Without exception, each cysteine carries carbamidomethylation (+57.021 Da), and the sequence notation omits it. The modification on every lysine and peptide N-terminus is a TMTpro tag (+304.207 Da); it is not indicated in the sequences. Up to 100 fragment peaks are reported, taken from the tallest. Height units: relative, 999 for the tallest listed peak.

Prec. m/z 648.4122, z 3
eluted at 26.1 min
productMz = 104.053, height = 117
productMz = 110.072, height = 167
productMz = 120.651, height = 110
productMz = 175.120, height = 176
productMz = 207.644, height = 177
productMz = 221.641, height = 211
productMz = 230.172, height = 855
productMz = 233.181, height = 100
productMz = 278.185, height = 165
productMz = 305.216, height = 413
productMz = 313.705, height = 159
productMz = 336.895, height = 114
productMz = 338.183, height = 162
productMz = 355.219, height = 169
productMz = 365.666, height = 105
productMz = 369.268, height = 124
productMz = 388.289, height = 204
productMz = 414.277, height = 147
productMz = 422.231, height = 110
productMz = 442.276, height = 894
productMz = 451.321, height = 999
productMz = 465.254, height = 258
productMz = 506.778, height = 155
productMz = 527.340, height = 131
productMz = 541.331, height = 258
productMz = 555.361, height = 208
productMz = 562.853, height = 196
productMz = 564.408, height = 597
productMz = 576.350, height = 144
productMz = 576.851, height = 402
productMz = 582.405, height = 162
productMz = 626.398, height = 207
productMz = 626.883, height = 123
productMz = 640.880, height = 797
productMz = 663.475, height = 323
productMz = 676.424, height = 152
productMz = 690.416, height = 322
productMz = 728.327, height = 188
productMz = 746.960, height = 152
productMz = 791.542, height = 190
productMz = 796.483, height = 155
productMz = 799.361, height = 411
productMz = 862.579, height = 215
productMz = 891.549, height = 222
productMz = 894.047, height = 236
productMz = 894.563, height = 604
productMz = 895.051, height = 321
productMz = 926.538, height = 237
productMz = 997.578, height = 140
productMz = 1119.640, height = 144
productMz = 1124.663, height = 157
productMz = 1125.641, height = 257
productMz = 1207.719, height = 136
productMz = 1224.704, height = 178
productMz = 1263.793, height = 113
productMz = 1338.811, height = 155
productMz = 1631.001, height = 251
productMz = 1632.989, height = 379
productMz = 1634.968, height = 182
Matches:
- KSQEAQVLK (0.99)
Chemical formula: C68[13C]21H154N16[15N]6O24
Calculated mass: 1942.2033 Da
Precursor error: +5.9 ppm
Intensity explained: 32%
Cleavages seen: 6 of 8
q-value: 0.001
From protein: Stathmin-2 (Stmn2, P55821)
Organism: Mus musculus
Observed mass: 1942.215 Da
Residues the ladder does not order: S2-E4
Labelled peaks:
mz,ion
305.216,intact tag
369.268,b1 2+
451.321,y1
541.331,b4 2+
564.408,y2
576.851,b5 2+
640.880,b6 2+
663.475,y3
690.416,b7 2+
746.960,b8 2+
791.542,y4
862.579,y5

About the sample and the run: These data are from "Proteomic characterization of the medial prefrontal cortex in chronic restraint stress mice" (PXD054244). Sample source (organism): Mus musculus. Sample details: material: medial prefrontal cortex. The enzyme used for digestion was trypsin. MS instrument: Orbitrap Fusion Lumos.